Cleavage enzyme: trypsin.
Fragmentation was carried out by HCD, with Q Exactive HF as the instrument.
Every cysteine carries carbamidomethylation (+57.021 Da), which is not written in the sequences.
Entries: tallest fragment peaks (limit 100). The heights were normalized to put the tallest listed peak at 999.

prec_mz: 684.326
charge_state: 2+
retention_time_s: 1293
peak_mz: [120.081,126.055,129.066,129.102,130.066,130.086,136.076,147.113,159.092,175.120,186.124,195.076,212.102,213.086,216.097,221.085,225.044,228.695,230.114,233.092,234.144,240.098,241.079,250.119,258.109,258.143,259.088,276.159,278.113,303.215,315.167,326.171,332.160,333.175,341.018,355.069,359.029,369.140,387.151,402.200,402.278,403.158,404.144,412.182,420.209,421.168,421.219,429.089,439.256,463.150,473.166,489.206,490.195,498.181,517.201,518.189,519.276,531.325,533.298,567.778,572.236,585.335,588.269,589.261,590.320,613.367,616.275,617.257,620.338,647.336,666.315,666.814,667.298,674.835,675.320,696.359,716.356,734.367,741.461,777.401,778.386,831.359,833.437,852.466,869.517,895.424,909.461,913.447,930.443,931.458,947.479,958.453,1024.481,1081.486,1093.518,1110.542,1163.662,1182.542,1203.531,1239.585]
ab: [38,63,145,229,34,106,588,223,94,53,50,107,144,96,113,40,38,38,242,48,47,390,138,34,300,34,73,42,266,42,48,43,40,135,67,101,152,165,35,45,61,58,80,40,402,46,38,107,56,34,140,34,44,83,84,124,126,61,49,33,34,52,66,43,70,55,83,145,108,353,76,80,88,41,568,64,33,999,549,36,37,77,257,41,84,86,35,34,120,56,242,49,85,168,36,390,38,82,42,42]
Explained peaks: 147.113: y(1) | 276.159: y(2) | 333.175: y(3) | 420.209: y(4) | 519.276: y(5) | 590.320: y(6) | 647.336: y(7) | 734.367: y(8) | 833.437: y(9) | 947.479: y(10) | 1110.542: y(11) | 1239.585: y(12) | 258.109: b(2) | 421.168: b(3) | 129.102: y(1)-H2O | 130.086: y(1)-NH3 | 258.143: y(2)-H2O | 315.167: y(3)-H2O | 402.200: y(4)-H2O | 716.356: y(8)-H2O | 1093.518: y(11)-NH3 | 240.098: b(2)-H2O | 241.079: b(2)-NH3 | 403.158: b(3)-H2O | 404.144: b(3)-NH3 | 517.201: b(4)-H2O | 518.189: b(4)-NH3 | 616.275: b(5)-H2O | 617.257: b(5)-NH3 | 831.359: b(8)-H2O | 1203.531: b(12)-H2O | 230.114: a(2) | 675.320: parent-H2O²⁺ | 129.066: internal GA | 216.097: internal SGA | 250.119: internal YN-CO | 278.113: internal YN | 136.076: Y immonium
Assignment: QEYNVSGAVSGEK (99%)
Modified residues: none; Formula: C57H90N16O23; Calculated monoisotopic mass: 1366.6365 Da; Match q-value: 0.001; Order not fixed by the main ion series: none